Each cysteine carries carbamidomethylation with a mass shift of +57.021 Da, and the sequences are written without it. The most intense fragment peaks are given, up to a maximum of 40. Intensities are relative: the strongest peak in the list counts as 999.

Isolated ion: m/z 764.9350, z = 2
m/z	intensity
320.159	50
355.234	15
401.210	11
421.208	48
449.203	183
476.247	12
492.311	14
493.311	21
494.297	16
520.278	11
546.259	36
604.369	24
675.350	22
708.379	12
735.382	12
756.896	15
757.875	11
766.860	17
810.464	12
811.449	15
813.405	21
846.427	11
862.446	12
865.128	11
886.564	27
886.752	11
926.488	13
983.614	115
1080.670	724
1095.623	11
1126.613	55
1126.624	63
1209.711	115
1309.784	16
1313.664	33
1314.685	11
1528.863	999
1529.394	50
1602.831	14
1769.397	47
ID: YGVEPPGLIK[+86.0368]LEK
Estimated probability: 0.65
Other possibilities: YGVEPPGLIKLEK[+86.0368] (0.25)
The fragments leave the site open.
Precursor neutral mass: 1527.855 Da
Ions assigned for the first candidate:
parent: 1528.86
y9: 1080.67
b4: 449.20
y10: 1209.71
y8: 983.61
b3: 320.16
a4: 421.21
b5: 546.26
y7: 886.56
b8: 813.41
y8 2+: 492.31
b9: 926.49

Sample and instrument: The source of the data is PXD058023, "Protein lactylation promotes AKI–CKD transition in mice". In terms of species, the sample is from Mus musculus. Conditions of this sample: material: kidney. Protease for the digest: trypsin. What were the spectra measured on? timsTOF Pro. Multiply charged fragments may be listed at their singly charged m/z, since the data were charge-deconvoluted.